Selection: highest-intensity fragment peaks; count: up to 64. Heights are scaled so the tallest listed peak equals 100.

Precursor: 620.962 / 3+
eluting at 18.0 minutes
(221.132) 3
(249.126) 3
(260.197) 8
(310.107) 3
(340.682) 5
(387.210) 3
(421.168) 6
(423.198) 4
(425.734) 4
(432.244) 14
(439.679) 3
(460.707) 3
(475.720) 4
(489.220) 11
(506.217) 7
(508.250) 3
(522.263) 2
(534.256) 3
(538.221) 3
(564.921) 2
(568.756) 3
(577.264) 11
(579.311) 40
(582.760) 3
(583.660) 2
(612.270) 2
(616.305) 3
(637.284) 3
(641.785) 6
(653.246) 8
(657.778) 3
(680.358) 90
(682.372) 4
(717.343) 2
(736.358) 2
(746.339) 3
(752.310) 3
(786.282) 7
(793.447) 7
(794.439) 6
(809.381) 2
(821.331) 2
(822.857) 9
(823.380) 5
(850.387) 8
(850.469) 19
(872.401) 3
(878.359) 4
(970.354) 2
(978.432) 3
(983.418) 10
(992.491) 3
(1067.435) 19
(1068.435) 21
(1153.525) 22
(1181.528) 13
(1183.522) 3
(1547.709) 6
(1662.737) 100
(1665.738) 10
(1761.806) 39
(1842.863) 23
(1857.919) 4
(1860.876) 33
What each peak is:
ion	m/z
y15	1662.737
y6	680.358
y5	579.311
y16	1761.806
parent	1860.876
a11	1153.525
b10	1068.435
y8	850.469
y4	432.244
b11	1181.528
y15-H2O++	822.857
y2	260.197
b9++	506.217
y7	793.447
internal TFGD	421.168
y14	1547.709
b12++	641.785
y6++	340.682
y8++	425.734
internal DGHL	423.198
y16-H2O++	872.401
b5	508.250
y9-H2O	992.491
y11-NH3++	612.270
b7	736.358
Candidates: {"VVDGHLDDC(cam)GLTFGDLK": "99%"}
Mods: carbamidomethylation on C9; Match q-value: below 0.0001

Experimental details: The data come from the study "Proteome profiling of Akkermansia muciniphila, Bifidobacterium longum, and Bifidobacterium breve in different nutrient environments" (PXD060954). The sample derives from Akkermansia muciniphila ATCC BAA-835. Cell pellets lysed in 8 M urea, reduced, FASP alkylation and trypsin digestion, C18 ZipTip desalting; nanoElute C18 (25 cm Aurora) separation on a timsTOF Pro in positive DDA-PASEF mode; spectral counting (NSAF) quantification. The digest was prepared with trypsin. Tandem mass spectra were obtained on timsTOF Pro.